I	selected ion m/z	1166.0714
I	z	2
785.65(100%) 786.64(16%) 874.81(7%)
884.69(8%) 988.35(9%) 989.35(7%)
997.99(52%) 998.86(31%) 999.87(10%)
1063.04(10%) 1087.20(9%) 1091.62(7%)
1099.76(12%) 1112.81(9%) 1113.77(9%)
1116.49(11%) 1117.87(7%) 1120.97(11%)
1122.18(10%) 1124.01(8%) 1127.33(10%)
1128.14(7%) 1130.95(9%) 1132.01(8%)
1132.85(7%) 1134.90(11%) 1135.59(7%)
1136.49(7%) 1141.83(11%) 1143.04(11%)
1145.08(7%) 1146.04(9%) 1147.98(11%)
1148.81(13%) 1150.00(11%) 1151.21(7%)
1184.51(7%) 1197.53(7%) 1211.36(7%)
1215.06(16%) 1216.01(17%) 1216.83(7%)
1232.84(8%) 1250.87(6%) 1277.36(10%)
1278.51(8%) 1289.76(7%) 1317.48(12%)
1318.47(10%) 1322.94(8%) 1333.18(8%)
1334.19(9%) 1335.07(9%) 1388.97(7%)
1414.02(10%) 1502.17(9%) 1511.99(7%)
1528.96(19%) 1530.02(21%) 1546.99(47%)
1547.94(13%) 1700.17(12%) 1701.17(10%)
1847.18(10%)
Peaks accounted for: y6 (785.65) | y7 (884.69) | y20^2 (1087.20) | y9 or b12-H2O (1099.76) | b12 (1117.87) | y10 (1215.06) | b13 (1232.84) | y12 (1414.02) | y13-NH3 (1511.99) | y13 or b16-H2O (1528.96) | b16-NH3 (1530.02) | b16 (1546.99) | b16 isotope (1547.94) | y15 (1700.17) | y15 isotope (1701.17) | y16 (1847.18)
Top hit: SAGIGVFGNDAQDTNVPVEVWR, 99%
Mods: none
Mass error: -0.4 ppm
Explained intensity: 38%
Backbone bonds with an ion: 8 of 21
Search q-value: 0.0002
Measured neutral mass: 2330.128 Da
Stretches of unproven order: S1-A2, G3-V6, G8-D10, A11-Q12, T14-N15, P17-R22

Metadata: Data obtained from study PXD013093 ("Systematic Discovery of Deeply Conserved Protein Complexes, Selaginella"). Species sampled: Selaginella moellendorffii. Experimental condition: run type: fraction series; material: green tissue; extract: native protein extract, size exclusion chromatography; fraction: SEC fraction 23. Enzymatic digestion was performed using trypsin. The data come from Orbitrap Fusion Lumos. Fragment m/z values are accurate only to about 0.5.